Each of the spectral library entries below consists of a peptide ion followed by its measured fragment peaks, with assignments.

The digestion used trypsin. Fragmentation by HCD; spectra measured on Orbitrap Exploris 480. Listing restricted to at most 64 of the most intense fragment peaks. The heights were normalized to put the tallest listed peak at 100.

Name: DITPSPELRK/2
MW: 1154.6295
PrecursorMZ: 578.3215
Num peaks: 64
101.071 8
102.055 4 imm. E
110.071 7
113.071 4
120.081 7
129.102 20 y1-H2O
130.086 5 y1-NH3
136.075 16
143.118 2
147.112 9 y1
157.097 8 int(PS-CO)
171.113 7 int(TP-CO)
173.128 2
175.119 10
183.113 2
185.092 12 int(PS)
187.144 2 int(IT-CO)
199.107 5 int(TP)
201.123 65 a2
207.112 6
215.139 3 int(IT)
228.135 4
229.118 50 b2
235.144 7
263.139 2
284.160 4
286.139 3 int(TPS)
288.202 4
312.155 2 b3-H2O
321.700 11 y5^2
329.192 5
330.165 16 b3
356.210 2 y6-H2O^2
365.217 7 y6^2
393.191 8
404.738 4 y7-H2O^2
413.742 39 y7^2
416.297 6 y3
442.258 3
455.266 5
464.267 28 y8^2
474.727 2
488.238 4
514.306 4
515.256 52
522.768 4
529.245 3
546.788 3
561.268 5
569.320 5 p-H2O^2
642.393 29 y5
698.380 9
706.333 3
715.422 3
729.424 17 y6
807.376 3
809.465 3
826.477 100 y7
828.499 5
838.398 2
844.409 4
881.496 2
883.496 3
927.529 21 y8
Reliability: secure, 99%

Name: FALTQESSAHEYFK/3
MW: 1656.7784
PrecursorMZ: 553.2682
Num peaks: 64
101.071 12 imm. Q
102.055 9 imm. E
104.053 17
110.071 6 imm. H
119.081 7
120.081 100 imm. F
129.102 23 y1-H2O
130.086 10 y1-NH3
136.075 10 imm. Y
147.113 24 y1
157.133 12
165.069 6
173.092 13
173.128 14
175.090 18
175.119 6
185.128 7
186.123 6
187.144 9
191.118 34 a2
197.128 6
199.180 22
201.087 18
201.123 6
203.084 17
213.159 6
214.118 10
215.139 7
216.097 11
219.112 26 b2
227.175 15
228.134 10
230.113 12
274.121 12
294.181 9 y2
327.202 37
341.218 24
343.235 16
388.709 8
412.291 12
440.286 30
452.252 6
544.795 9
604.271 9 y10-H2O^2
604.767 15 y10-NH3^2
663.801 17 y11^2
716.351 10
718.380 9
719.384 10
720.347 9 y12^2
723.348 7 y5
756.359 7
769.428 7
775.408 11
776.413 19
832.459 19
881.418 8 y7
902.501 8
903.503 13
904.490 6
905.454 6
968.445 14 y8
974.542 9
1097.488 17 y9
Reliability: secure, 99%

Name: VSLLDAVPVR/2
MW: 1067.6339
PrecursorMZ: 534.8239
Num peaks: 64
101.071 10
102.055 3
104.053 2
110.071 4
120.081 14
129.102 14
130.086 4
136.075 6
141.102 3
143.118 4 int(AV-CO)
147.113 8
157.133 4
159.112 14 a2
169.097 6 b2-H2O
169.133 3 int(VP-CO)
171.113 3 int(AV)
173.128 9 int(SL-CO)
175.119 10 y1
185.130 4
185.164 14
187.107 21 b2
197.128 3 int(VP)
199.180 17 int(LL-CO)
201.123 12 int(SL)
213.159 8
215.138 2
221.128 3
227.175 7 int(LL)
229.117 3 int(LD)
233.165 5
240.134 3
257.160 7 y2-NH3
258.144 11
261.159 6
275.171 14
276.132 3
282.181 41 b3-H2O
300.154 3 int(LDA)
300.192 11 b3
314.208 3 int(SLL)
342.202 5 int(LLD)
354.213 8 y3-NH3
371.239 27 y3
385.282 3
389.219 6
421.188 4
422.240 11
429.236 2 int(SLLD)
470.309 14 y4
517.240 3
541.345 39 y5
612.276 3
656.371 100 y6
658.367 2
660.870 2
709.365 3
725.363 3
745.926 3
769.455 68 y7
792.415 4
856.405 7
882.539 25 y8
951.564 3 y9-H2O
969.572 25 y9
Reliability: secure, 99%